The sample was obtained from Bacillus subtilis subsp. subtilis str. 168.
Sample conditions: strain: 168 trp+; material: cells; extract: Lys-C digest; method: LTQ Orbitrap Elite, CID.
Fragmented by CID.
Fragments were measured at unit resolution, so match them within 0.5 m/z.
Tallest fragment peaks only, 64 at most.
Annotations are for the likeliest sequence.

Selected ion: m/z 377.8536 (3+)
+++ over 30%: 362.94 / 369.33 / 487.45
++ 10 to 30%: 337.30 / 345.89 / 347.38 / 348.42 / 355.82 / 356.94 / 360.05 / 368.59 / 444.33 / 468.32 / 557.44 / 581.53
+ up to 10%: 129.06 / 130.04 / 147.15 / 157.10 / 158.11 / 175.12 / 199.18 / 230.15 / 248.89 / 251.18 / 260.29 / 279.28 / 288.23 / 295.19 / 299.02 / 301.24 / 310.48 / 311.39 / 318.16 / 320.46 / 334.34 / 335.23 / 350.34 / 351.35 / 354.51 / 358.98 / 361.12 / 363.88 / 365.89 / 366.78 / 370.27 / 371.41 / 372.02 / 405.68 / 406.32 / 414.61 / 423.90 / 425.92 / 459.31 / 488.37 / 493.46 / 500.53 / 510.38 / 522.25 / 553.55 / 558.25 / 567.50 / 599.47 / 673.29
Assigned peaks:
y1 +K	147.15
y2 +L	260.29
y3 +S	347.38
y4 +Y	510.38
y5^2 +Y	337.30
y7^2 +YH	487.45
b3 +(cam)-TYH	459.31
Leading candidate: (cam)-TYHYYSLK
ID confidence: 85%
PTMs: carbamidomethylation on the N-terminus
Formula: C54H74N12O15
Precursor error: -0.6 ppm
Share of listed intensity explained: 17%
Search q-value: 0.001
Source protein: Aconitate hydratase A (citB, P09339)
Location: 25-32
Organism: Bacillus subtilis